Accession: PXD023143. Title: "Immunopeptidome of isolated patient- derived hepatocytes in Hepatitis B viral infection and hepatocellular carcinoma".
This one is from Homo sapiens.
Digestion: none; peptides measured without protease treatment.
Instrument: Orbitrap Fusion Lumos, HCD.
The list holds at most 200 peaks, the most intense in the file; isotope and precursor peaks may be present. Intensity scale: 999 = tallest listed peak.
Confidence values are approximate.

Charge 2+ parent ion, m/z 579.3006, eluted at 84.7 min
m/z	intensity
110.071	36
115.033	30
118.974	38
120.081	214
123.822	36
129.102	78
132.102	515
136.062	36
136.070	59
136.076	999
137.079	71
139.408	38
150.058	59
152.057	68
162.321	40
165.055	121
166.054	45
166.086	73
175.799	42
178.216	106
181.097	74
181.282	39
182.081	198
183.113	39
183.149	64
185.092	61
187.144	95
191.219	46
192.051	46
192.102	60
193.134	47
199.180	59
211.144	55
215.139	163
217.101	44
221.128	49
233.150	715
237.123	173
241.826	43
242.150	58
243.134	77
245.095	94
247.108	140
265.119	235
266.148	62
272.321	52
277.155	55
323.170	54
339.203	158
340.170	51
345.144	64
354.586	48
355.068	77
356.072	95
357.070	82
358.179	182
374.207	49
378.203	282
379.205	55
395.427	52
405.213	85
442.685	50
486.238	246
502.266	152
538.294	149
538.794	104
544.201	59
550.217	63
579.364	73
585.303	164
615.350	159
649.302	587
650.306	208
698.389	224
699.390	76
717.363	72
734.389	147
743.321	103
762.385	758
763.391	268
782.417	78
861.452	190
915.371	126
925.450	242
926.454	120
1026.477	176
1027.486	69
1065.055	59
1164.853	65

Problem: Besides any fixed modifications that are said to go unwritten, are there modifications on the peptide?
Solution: Reportable modification: yes; oxidation on M1.

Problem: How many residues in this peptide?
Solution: 9 residues long.

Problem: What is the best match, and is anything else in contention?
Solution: M[Oxidation]PLQYIYTL
Assignment confidence: confident, 99%
Other possibilities: none in contention

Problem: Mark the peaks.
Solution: 132.102 y1 | 136.076 Y immonium | 137.079 Y immonium isotope | 181.097 b2-CH4SO | 183.149 PL-CO internal | 211.144 PL internal | 215.139 y2-H2O | 217.101 a2 | 233.150 y2 | 237.123 YT-CO internal | 242.150 LQ internal | 245.095 b2 | 247.108 YT-H2O internal | 265.119 YT internal | 277.155 YI internal | 339.203 PLQ internal | 340.170 b3-H2O | 358.179 b3 | 378.203 y3-H2O | 379.205 y3-H2O isotope | 405.213 LQY internal | 486.238 b4 | 502.266 PLQY internal | 585.303 b5-CH4SO | 615.350 PLQYI internal | 649.302 b5 | 650.306 b5 isotope | 698.389 b6-CH4SO | 699.390 b6-CH4SO isotope | 734.389 a6 | 762.385 b6 | 763.391 b6 isotope | 861.452 b7-CH4SO | 925.450 b7 | 926.454 b7 isotope

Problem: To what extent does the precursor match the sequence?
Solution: Theoretical m/z 579.2992; mass error +2.4 ppm.

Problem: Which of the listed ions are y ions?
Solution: y1 and y2.